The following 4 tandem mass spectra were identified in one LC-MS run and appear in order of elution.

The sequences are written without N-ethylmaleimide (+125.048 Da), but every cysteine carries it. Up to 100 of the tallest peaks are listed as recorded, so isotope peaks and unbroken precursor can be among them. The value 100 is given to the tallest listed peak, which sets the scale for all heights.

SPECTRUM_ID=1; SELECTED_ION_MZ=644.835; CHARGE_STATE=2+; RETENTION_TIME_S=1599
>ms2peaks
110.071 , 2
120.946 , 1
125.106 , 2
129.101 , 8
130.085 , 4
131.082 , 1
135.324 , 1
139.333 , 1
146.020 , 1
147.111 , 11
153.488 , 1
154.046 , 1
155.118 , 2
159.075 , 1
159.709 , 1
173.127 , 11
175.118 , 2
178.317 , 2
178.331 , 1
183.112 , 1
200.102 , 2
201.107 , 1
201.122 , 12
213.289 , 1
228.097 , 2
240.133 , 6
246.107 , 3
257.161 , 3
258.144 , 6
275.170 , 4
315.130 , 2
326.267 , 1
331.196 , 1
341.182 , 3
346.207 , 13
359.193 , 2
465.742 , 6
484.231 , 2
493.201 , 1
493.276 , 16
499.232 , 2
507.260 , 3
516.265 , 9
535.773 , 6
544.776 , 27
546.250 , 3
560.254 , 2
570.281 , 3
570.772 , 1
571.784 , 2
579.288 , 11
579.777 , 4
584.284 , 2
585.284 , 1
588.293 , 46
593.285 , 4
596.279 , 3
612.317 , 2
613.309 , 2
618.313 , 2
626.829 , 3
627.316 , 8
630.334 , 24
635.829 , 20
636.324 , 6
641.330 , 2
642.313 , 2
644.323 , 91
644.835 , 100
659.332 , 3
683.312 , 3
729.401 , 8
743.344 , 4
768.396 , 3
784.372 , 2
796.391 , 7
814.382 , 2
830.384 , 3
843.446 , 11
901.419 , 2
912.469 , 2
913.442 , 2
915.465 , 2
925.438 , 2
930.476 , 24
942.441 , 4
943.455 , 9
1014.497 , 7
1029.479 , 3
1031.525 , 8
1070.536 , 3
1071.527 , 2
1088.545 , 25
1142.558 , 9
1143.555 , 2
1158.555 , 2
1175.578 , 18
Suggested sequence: LSGTSNVHFAQK
Est. probability: 99%
Peak identities: 147.11 y1, 275.17 y2, 346.21 y3, 493.28 y4, 630.33 y5, 729.40 y6, 843.45 y7, 930.48 y8, 465.74 y8++, 1031.53 y9, 516.27 y9++, 1088.55 y10, 544.78 y10++, 1175.58 y11, 588.29 y11++, 201.12 b2, 258.14 b3, 359.19 b4, 659.33 b7, 796.39 b8, 943.46 b9, 1014.50 b10, 1142.56 b11, 571.78 b11++, 129.10 y1-H2O, 130.09 y1-NH3, 257.16 y2-H2O, 613.31 y5-NH3, 912.47 y8-H2O, 913.44 y8-NH3, 507.26 y9-H2O++, 1070.54 y10-H2O, 1071.53 y10-NH3, 535.77 y10-H2O++, 1158.56 y11-NH3, 579.29 y11-H2O++, 579.78 y11-NH3++, 183.11 b2-H2O, 240.13 b3-H2O, 341.18 b4-H2O, 641.33 b7-H2O, 642.31 b7-NH3, 173.13 a2, 331.20 a4, 768.40 a8, 915.47 a9, 635.83 precursor-H2O++, 644.84 precursor++, 131.08 int(GT-CO), 159.08 int(GT), 200.10 int(AQ), 228.10 int(SGT-H2O), 246.11 int(SGT), 484.23 int(HFAQ), 110.07 imm. H, 1143.56 b11 13C

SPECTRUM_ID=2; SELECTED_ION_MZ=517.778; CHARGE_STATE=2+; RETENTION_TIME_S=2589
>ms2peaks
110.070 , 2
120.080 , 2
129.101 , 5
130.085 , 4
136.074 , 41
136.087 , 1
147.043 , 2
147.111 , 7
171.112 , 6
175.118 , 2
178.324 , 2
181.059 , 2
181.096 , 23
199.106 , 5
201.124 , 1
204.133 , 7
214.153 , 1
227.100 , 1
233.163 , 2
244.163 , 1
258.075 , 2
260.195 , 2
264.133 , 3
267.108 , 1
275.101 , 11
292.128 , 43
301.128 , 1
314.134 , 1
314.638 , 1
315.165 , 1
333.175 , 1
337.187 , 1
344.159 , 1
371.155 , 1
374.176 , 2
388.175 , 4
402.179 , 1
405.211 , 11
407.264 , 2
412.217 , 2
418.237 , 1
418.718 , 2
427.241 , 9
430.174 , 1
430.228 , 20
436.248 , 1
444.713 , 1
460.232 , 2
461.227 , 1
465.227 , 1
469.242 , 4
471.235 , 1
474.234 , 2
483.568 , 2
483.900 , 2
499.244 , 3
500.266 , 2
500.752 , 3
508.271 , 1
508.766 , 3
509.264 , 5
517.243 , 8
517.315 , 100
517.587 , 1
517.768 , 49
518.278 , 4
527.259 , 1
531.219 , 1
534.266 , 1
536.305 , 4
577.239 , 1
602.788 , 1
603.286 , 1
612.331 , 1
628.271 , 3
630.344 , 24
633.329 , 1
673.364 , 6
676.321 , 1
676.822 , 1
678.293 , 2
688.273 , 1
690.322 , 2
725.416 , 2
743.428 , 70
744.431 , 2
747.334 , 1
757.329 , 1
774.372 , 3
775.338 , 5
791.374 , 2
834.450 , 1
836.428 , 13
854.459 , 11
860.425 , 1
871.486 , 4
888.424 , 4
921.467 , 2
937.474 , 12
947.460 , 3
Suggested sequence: YQLLSPEGK
Est. probability: 99%
Peak identities: 147.11 y1, 204.13 y2, 333.18 y3, 430.23 y4, 630.34 y6, 743.43 y7, 871.49 y8, 436.25 y8++, 292.13 b2, 405.21 b3, 129.10 y1-H2O, 130.09 y1-NH3, 315.17 y3-H2O, 412.22 y4-H2O, 499.24 y5-H2O, 612.33 y6-H2O, 725.42 y7-H2O, 854.46 y8-NH3, 427.24 y8-H2O++, 275.10 b2-NH3, 264.13 a2, 509.26 precursor-NH3++, 199.11 int(PE-CO), 201.12 int(LS), 227.10 int(PE), 314.13 int(SPE), 371.16 int(SPEG), 136.07 imm. Y, 744.43 y7 13C

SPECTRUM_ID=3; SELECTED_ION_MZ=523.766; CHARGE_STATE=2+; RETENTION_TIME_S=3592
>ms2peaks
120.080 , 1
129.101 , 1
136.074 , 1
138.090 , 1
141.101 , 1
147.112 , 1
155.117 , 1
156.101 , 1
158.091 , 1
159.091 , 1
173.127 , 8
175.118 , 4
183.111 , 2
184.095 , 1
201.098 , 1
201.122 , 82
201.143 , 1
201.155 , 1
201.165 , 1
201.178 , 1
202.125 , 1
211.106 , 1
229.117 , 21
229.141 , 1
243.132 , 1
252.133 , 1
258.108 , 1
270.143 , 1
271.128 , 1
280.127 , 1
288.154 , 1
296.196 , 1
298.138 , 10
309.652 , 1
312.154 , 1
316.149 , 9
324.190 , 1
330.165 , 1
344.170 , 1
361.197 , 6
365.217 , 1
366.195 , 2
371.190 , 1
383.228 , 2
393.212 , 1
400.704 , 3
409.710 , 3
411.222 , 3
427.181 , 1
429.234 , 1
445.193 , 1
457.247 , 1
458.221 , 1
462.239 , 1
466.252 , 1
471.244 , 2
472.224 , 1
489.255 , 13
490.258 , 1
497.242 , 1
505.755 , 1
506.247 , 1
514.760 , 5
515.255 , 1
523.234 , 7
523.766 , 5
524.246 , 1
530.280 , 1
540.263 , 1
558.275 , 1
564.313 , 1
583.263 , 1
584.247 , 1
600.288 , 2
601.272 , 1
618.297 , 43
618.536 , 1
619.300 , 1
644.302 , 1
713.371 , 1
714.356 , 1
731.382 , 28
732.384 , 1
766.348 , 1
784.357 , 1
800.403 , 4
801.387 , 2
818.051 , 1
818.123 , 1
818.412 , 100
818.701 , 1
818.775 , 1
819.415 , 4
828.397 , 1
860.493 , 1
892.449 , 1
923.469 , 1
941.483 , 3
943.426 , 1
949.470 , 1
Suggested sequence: DLSLEQWR
Est. probability: 99%
Peak identities: 175.12 y1, 361.20 y2, 489.26 y3, 618.30 y4, 309.65 y4++, 731.38 y5, 366.20 y5++, 818.41 y6, 409.71 y6++, 466.25 y7++, 229.12 b2, 316.15 b3, 429.23 b4, 558.28 b5, 158.09 y1-NH3, 344.17 y2-NH3, 471.24 y3-H2O, 472.22 y3-NH3, 600.29 y4-H2O, 601.27 y4-NH3, 713.37 y5-H2O, 714.36 y5-NH3, 800.40 y6-H2O, 801.39 y6-NH3, 400.70 y6-H2O++, 457.25 y7-H2O++, 211.11 b2-H2O, 298.14 b3-H2O, 411.22 b4-H2O, 540.26 b5-H2O, 201.12 a2, 288.15 a3, 530.28 a5, 514.76 precursor-H2O++, 515.26 precursor-NH3++, 523.77 precursor++, 243.13 int(LE), 258.11 int(EQ), 312.15 int(SLE-H2O), 330.17 int(SLE), 371.19 int(LEQ), 458.22 int(SLEQ), 159.09 imm. W, 490.26 y3 13C, 619.30 y4 13C, 732.38 y5 13C, 819.42 y6 13C

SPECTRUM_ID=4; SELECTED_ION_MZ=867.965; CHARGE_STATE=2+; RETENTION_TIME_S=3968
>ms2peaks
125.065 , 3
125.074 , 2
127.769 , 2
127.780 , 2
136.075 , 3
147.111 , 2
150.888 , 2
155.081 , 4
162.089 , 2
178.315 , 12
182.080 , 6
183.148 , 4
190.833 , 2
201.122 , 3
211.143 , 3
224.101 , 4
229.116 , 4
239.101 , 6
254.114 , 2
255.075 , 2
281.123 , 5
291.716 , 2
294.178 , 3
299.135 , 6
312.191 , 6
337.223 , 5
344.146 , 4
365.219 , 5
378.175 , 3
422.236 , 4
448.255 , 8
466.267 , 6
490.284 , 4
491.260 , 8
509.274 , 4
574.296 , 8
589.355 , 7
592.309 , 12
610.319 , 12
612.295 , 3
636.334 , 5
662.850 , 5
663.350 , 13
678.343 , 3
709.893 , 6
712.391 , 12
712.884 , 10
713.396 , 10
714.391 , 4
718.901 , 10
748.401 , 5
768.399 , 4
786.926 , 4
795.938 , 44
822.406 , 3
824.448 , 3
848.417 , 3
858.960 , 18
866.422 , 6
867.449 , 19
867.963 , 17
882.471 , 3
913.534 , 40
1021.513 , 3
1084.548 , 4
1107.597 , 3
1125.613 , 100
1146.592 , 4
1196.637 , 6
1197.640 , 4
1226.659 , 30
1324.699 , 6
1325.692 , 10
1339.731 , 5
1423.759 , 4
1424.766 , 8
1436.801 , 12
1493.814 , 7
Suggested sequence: SGPGPLTPDPQVVETLK
Est. probability: 99%
Peak identities: 147.11 y1, 490.28 y4, 589.36 y5, 913.53 y8, 1125.61 y10, 1226.66 y11, 1339.73 y12, 1436.80 y13, 718.90 y13++, 1493.81 y14, 795.94 y15++, 824.45 y16++, 299.14 b4, 509.27 b6, 610.32 b7, 822.41 b9, 1146.59 b12, 1107.60 y10-H2O, 709.89 y13-H2O++, 786.93 y15-H2O++, 224.10 b3-H2O, 281.12 b4-H2O, 378.18 b5-H2O, 491.26 b6-H2O, 592.31 b7-H2O, 858.96 precursor-H2O++, 867.96 precursor++, 155.08 int(GP), 183.15 int(PL-CO), 201.12 int(VE-CO), 211.14 int(PL), 229.12 int(VE), 312.19 int(PLT), 365.22 int(PGPL), 466.27 int(PGPLT), 636.33 int(PDPQVV)

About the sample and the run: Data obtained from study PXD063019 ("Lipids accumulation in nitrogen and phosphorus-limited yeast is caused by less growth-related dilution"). Organisms in this study: Yarrowia lipolytica and Rhodotorula toruloides. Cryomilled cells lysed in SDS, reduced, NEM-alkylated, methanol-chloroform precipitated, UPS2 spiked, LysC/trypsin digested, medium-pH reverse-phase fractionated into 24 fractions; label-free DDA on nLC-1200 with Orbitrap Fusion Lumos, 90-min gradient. The sample: strain: IFO0880; material: cells; method: label-free data-dependent acquisition, Orbitrap Fusion Lumos. Digestion of the proteins employed trypsin. Fragmented using HCD.